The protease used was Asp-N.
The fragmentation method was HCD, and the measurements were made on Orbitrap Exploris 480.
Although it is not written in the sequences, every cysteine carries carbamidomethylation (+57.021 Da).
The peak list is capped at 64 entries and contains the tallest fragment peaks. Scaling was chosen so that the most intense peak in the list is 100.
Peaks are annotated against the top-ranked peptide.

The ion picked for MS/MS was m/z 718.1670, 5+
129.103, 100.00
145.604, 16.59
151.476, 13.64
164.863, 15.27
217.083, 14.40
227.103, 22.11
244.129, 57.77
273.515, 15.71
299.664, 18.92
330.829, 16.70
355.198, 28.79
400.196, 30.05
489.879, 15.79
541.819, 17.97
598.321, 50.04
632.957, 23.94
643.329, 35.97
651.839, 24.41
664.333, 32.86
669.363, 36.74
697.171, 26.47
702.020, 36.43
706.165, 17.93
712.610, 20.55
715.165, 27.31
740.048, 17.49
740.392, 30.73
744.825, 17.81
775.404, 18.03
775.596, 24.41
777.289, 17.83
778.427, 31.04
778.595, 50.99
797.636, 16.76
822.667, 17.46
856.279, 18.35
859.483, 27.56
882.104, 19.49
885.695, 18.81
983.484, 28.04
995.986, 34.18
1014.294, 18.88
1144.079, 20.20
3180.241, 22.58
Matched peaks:
mz,ion
227.103,y2-NH3
244.129,y2
299.664,y5++
355.198,y3-NH3
400.196,b6++
598.321,y5
664.333,b16+++
669.363,y6
702.020,b17+++
740.392,y7
983.484,y9
995.986,b16++
Possible identities:
- DRVYHQLM[Oxidation]GHRPQLENLLCKVNEAAPEKPQ (90%)
Share of listed intensity explained: 35%
Order not shown by the fragments: D1-Q6, L7-N16, L18-V21, N22-E23, P26-K28, P29-Q30